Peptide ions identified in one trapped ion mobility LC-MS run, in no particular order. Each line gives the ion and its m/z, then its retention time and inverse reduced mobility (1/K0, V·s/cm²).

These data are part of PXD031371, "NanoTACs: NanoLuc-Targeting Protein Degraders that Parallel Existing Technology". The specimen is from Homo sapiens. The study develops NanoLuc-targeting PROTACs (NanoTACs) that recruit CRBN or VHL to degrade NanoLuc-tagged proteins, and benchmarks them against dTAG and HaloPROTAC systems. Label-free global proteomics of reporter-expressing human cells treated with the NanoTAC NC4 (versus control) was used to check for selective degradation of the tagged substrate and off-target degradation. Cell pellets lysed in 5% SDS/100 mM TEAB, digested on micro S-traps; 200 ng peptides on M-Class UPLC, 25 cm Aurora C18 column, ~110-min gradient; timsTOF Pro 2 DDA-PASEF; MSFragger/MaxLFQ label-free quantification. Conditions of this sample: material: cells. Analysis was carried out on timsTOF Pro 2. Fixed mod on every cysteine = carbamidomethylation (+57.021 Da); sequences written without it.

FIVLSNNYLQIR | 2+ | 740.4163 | 94.8 min | 1.001
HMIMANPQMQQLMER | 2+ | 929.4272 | 74.9 min | 1.091
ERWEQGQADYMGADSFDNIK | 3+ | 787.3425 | 78.4 min | 0.887
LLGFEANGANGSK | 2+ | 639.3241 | 58.6 min | 0.927
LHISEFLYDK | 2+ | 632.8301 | 74.5 min | 0.926
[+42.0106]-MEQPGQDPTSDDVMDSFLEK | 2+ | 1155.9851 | 103.9 min | 1.212
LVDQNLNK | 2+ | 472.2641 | 34.5 min | 0.788
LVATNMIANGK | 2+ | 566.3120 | 52.2 min | 0.845
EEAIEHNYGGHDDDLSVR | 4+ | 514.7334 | 48.7 min | 0.841
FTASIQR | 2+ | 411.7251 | 39.7 min | 0.742
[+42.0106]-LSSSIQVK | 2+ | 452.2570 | 34.3 min | 0.792
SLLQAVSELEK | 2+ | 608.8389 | 89.8 min | 0.900
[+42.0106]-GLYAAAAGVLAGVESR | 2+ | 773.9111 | 113.9 min | 1.110
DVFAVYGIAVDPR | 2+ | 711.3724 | 97.7 min | 1.032
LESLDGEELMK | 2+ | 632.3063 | 70.1 min | 0.919
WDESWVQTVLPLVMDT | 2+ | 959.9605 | 118.8 min | 1.125
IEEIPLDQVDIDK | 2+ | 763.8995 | 85.1 min | 0.994
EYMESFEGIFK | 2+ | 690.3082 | 95.1 min | 0.942
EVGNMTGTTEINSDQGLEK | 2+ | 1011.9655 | 61.4 min | 1.127
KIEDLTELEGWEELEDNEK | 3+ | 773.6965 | 95.6 min | 0.896
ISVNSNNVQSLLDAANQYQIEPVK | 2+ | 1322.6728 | 100.8 min | 1.301
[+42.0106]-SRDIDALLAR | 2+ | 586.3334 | 75.3 min | 0.893
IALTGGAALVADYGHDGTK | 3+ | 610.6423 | 75.8 min | 0.917
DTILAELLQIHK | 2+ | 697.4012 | 102.4 min | 1.004
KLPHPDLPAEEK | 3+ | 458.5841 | 45.0 min | 0.820
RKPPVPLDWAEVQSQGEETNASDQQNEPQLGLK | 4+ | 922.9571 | 86.2 min | 0.934
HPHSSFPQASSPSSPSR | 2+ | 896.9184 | 67.4 min | 1.072
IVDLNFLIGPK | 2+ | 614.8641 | 98.7 min | 0.910
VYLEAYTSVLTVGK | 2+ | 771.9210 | 93.5 min | 1.025
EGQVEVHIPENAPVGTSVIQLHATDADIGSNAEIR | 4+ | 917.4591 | 91.0 min | 1.099
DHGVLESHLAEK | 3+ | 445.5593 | 39.3 min | 0.740
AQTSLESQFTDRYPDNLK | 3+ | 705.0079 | 72.8 min | 0.900
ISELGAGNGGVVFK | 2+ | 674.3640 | 68.4 min | 0.951
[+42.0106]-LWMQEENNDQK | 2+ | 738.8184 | 37.7 min | 0.959
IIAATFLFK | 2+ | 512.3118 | 92.6 min | 0.829
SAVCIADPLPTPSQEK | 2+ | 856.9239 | 74.5 min | 1.046
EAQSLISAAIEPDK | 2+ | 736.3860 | 75.0 min | 0.981
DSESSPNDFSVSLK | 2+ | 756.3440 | 69.1 min | 0.982
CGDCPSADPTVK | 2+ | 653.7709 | 36.2 min | 0.910
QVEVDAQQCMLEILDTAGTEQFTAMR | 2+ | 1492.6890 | 111.0 min | 1.385
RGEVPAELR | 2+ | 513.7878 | 36.7 min | 0.835
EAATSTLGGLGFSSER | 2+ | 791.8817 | 73.0 min | 0.989
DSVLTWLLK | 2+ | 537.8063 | 107.2 min | 0.832
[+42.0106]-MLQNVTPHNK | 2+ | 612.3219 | 55.6 min | 0.913
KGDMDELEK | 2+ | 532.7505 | 33.2 min | 0.851
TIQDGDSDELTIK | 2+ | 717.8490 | 57.5 min | 0.944
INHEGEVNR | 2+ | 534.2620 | 11.3 min | 0.830
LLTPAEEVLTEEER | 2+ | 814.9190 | 85.2 min | 1.019
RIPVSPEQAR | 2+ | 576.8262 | 36.9 min | 0.866
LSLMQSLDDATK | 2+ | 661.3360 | 84.8 min | 0.909
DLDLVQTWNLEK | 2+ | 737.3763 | 96.6 min | 0.990
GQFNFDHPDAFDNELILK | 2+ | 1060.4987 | 95.0 min | 1.165
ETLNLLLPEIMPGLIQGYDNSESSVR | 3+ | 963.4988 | 114.4 min | 1.001
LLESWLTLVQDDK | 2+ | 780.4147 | 103.4 min | 1.028
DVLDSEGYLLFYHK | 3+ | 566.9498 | 96.7 min | 0.847
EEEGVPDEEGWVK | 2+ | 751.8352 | 66.8 min | 0.957
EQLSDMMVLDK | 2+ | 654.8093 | 81.8 min | 0.923
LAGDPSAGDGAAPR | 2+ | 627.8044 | 38.5 min | 0.896